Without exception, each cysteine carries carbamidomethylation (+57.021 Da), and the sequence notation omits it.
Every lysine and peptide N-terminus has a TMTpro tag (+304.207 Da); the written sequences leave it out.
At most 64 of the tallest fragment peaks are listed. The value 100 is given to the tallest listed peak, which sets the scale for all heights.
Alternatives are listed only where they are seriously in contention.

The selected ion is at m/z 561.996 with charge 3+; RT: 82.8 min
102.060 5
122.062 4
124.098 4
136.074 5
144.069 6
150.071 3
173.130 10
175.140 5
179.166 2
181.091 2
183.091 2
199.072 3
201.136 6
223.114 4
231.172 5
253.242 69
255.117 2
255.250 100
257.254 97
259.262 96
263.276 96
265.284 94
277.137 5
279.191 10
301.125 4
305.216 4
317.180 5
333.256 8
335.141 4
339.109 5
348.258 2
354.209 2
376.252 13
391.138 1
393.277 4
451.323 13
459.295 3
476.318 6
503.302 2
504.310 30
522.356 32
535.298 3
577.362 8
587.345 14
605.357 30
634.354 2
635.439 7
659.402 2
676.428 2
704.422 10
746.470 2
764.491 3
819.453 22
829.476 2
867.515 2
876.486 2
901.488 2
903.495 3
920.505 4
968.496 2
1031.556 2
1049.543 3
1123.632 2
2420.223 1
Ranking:
* AQTVDTEIAK | 99%
Monoisotopic mass: 1682.9700 Da
Explained intensity: 23%
Bonds covered: 9 of 9
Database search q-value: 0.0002
Peak assignments: 451.323 y1, 522.356 y2, 635.439 y3, 764.491 y4, 376.252 b1, 504.310 b2, 605.357 b3, 704.422 b4, 819.453 b5, 920.505 b6, 1049.543 b7, 746.470 y4-H2O, 587.345 b3-H2O, 348.258 a1, 476.318 a2, 577.362 a3, 676.428 a4, 305.216 tag ion

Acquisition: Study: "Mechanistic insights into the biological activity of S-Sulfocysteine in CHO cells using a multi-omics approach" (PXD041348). Organism(s): Cricetulus griseus. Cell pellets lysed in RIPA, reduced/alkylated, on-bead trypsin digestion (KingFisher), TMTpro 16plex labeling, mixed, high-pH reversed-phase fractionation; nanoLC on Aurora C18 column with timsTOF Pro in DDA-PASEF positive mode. Conditions of this sample: run type: fraction series; strain: CHO-K1 GS; material: cells; extract: tryptic peptides, high pH reversed-phase fraction; fraction: fraction 2. enzyme=trypsin. The measurements were made on timsTOF Pro.